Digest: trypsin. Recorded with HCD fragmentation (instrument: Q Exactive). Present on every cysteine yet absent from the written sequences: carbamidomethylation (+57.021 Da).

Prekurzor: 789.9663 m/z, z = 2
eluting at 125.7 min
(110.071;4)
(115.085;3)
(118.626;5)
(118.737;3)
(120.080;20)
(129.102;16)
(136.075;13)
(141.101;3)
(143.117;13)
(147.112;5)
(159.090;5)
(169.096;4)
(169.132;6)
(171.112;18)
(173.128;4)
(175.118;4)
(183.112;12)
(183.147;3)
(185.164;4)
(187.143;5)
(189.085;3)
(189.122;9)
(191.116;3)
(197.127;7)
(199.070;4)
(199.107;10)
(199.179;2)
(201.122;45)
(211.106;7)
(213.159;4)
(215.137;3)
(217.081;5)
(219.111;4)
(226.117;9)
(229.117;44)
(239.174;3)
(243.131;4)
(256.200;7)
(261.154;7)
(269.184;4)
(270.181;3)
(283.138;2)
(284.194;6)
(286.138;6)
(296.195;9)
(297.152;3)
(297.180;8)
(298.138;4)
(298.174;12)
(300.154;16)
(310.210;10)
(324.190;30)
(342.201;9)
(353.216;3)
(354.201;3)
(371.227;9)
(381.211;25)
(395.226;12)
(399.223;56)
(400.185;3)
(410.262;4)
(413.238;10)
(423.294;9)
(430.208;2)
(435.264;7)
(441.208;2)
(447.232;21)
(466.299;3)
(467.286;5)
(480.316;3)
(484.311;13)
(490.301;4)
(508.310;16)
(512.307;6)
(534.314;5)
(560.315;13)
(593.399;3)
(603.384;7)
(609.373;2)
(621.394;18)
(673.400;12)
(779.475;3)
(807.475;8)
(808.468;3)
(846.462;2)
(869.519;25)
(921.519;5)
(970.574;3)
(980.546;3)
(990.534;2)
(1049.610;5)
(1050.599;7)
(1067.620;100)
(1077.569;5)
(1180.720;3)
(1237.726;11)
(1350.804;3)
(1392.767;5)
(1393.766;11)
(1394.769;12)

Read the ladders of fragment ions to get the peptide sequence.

At charge 2+, a precursor m/z of 789.9663 gives a neutral mass of 1577.918 Da.

For the y series, read from the C-terminus and start from water plus a proton (19.018):
y1 147.112: +128.094 = K
y2 261.154: +114.042 = N
y3 447.232: +186.078 = W
y4 560.315: +113.083 = L/I
y5 673.400: +113.085 = L/I
y7 869.519: +196.119 = a gap, perhaps P + V
y8 970.574: +101.055 = T
y9 1067.620: +97.046 = P
y11 1237.726: +170.106 = a gap, perhaps A + V, or G + L/I
y12 1350.804: +113.078 = L/I
The whole peptide (MH+) lies 228.12 above the last y ion, matching a gap, perhaps D + L/I, or E + V

In the b series, reading runs from the N-terminus and begins at a proton (1.007):
b2 229.117: +228.110 = a gap, perhaps D + L/I, or E + V, or M + P
b3 342.201: +113.084 = L/I
b4 399.223: +57.022 = G
b5 512.307: +113.084 = L/I

Combined: <gap 228.110>LGLPT<gap 196.119>LLWNK. These steps give only the mass of each gap. Read L as L or I.

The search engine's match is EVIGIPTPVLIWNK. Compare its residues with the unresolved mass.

Gap 228.110 -> EV (228.111)
Gap 196.119 -> PV (196.121)
Its calculated mass is 1577.918 Da, and the precursor gives 1577.918.

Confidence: very high
Interpreted peaks:
129.102: y1-H2O
143.117: IG-CO internal
147.112: y1
159.090: imm. W
169.132: PV-CO internal
171.112: IG internal
185.164: VI-CO internal
197.127: PV internal
199.107: PT internal
201.122: a2
211.106: b2-H2O
213.159: VI internal
229.117: b2
261.154: y2
270.181: VIG internal
284.194: IGI internal
298.174: TPV internal
310.210: PVL internal
324.190: b3-H2O
342.201: b3
371.227: a4
381.211: b4-H2O
395.226: PTPV internal
399.223: b4
423.294: PVLI internal
430.208: y3-NH3
435.264: y7++
447.232: y3
484.311: a5
508.310: PTPVL internal
512.307: b5
534.314: y9++
560.315: y4
609.373: PVLIW internal
621.394: PTPVLI internal
673.400: y5
869.519: y7
970.574: y8
1049.610: y9-H2O
1050.599: y9-NH3
1067.620: y9
1237.726: y11
1350.804: y12